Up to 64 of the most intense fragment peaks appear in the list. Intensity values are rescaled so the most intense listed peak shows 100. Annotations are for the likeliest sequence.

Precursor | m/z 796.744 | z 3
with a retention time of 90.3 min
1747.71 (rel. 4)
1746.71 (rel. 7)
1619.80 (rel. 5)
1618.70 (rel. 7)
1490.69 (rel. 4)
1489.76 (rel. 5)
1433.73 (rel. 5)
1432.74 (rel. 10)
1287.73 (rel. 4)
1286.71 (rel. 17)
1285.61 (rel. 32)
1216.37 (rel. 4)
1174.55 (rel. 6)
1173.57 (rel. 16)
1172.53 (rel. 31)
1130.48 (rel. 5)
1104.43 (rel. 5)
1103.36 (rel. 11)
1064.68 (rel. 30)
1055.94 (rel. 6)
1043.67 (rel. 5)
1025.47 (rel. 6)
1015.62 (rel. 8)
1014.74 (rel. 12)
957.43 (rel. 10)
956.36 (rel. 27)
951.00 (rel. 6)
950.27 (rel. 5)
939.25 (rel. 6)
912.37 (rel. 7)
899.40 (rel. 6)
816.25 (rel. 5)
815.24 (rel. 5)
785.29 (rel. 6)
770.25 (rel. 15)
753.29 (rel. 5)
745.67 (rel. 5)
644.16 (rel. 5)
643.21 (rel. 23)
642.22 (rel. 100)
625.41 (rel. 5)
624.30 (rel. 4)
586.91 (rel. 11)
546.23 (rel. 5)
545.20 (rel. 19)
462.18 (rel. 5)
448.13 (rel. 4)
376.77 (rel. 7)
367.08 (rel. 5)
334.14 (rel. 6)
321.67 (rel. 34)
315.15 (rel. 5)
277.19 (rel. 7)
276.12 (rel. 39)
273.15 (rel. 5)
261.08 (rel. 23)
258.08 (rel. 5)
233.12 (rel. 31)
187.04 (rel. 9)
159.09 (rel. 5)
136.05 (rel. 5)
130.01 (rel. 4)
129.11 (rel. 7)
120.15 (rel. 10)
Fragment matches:
187.04: y3-H2O(2+)
233.12: a2
258.08: y2-H2O
261.08: b2
273.15: y5(2+)
276.12: y2
321.67: y6(2+)
448.13: y4
545.20: y5
546.23: b5
586.91: b10(2+)
624.30: y6-H2O
642.22: y6
753.29: y7-NH3
770.25: y7
815.24: b7
899.40: y8
912.37: b8-H2O
939.25: y9-NH3
950.27: y17(2+)
956.36: y9
957.43: y9 isotope
1014.74: y18(2+)
1025.47: b9-H2O
1064.68: y19(2+)
1103.36: y10
1104.43: y10 isotope
1172.53: b10
1173.57: b10 isotope
1216.37: y11
1285.61: b11
1286.71: b11 isotope
1432.74: b12
1433.73: b12 isotope
1489.76: b13
1490.69: b13 isotope
1618.70: b14
1619.80: b14 isotope
1746.71: b15
1747.71: b15 isotope
Assignment: FIVEGLRDLELFGEQPPGDTR
Estimated confidence: confident
Modifications: none
Elemental formula: C107H166N28O34
Share of listed intensity explained: 79%
Backbone bonds with an ion: 14 of 20
Source protein: STE20-related kinase adapter protein alpha (Strada, Q3UUJ4)
Residues: 19-39
Species: Mus musculus
Observed mass: 2387.210 Da

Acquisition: The sample originates from Mus musculus. The digestion used trypsin. MS2 spectra: HCD, acquired on Orbitrap Fusion. Low-resolution MS/MS; allow 0.5 m/z on fragment masses.